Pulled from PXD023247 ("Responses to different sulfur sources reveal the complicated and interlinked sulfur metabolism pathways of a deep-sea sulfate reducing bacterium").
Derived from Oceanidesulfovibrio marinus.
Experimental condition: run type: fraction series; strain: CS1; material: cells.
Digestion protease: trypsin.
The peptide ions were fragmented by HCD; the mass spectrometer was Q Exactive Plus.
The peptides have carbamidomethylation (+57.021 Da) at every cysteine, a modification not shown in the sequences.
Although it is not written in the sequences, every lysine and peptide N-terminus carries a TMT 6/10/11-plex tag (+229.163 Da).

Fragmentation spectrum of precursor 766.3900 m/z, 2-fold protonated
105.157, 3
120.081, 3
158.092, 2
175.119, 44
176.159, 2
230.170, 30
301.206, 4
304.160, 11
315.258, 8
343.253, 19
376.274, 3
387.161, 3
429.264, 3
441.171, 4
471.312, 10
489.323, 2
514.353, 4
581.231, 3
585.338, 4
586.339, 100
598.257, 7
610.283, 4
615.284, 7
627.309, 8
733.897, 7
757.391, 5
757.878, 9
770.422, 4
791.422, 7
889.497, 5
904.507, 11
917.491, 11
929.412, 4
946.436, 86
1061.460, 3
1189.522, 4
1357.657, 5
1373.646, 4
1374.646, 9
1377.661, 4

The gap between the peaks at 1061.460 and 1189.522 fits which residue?
Gap 128.062: glutamine (Q), residue mass 128.059.

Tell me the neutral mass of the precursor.
1530.765 Da = 2 × (m/z − 1.00728).

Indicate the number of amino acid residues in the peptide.
The peptide has 11 residues.

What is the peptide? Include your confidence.
LQDPSFPNNDR
Estimated probability: 0.99
Runners-up: nothing close

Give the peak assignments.
586.339,b3
946.436,y8
175.119,y1
230.170,tag ion
343.253,b1
917.491,b6
471.312,b2
757.878,p-NH3^2+
315.258,a1
615.284,y5
598.257,y5-NH3
889.497,a6
1357.657,b10
770.422,b5
929.412,y8-NH3
441.171,PNND internal
1189.522,y10
1061.460,y9
120.081,immonium F
387.161,y3-NH3
158.092,y1-NH3

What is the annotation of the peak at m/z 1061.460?
At m/z 1061.460 the ion is y9, which denotes the last 9 residues (DPSFPNNDR), charge 1+.

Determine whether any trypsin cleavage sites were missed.
Missed sites: 0.

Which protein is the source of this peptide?
Transketolase (E8L03_20690, A0ABX6NNI3), residues 59 to 69 (other genes whose proteins hold it: 1).